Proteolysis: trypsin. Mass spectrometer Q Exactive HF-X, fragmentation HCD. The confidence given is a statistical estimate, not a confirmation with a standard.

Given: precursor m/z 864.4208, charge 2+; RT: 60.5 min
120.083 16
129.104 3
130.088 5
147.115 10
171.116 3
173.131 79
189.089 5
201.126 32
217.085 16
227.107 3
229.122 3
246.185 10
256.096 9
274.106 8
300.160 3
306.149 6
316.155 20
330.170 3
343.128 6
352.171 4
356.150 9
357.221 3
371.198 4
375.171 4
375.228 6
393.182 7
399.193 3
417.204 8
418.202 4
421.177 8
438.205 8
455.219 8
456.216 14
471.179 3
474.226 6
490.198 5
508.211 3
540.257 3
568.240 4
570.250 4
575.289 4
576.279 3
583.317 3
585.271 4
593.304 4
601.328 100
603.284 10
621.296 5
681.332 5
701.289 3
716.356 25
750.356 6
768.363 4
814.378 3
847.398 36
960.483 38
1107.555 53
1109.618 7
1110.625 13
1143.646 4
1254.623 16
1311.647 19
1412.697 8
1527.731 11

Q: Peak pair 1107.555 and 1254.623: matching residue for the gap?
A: With a residue mass of 147.068, phenylalanine (F) matches the gap of 147.068.

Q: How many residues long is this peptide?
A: Length: 15 residues.

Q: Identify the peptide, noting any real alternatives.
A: {"SIDTGFFLMDPEEVK": "90%"}

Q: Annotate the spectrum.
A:
601.33  y5
173.13  a2
1107.56  y9
960.48  y8
847.40  y7
201.13  b2
716.36  y6
316.16  b3
1311.65  y11
217.09  int(DT)
1254.62  y10
120.08  F immonium
456.22  b5-H2O
1527.73  y13
603.28  b6-H2O
147.12  y1
246.19  y2
256.10  int(DTG-H2O)
356.15  int(PEE)
421.18  int(DTGF)
1412.70  y12
455.22  int(PEEV)
417.20  b4
274.11  int(DTG)
306.15  int(TGF)
474.23  b5
750.36  b7-H2O
375.23  y3
621.30  b6
130.09  y1-NH3
189.09  int(DT-CO)
352.17  int(GFF)
768.36  b7
593.30  a6
330.17  int(IDT)
129.10  y1-H2O
357.22  y3-H2O
229.12  int(ID)
227.11  int(PE)
471.18  int(DPEE)
399.19  b4-H2O
583.32  y5-H2O

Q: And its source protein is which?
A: Peptidase U32 (yrrN, A0A1D2L7X8, Brochothrix thermosphacta), residues 292 to 306.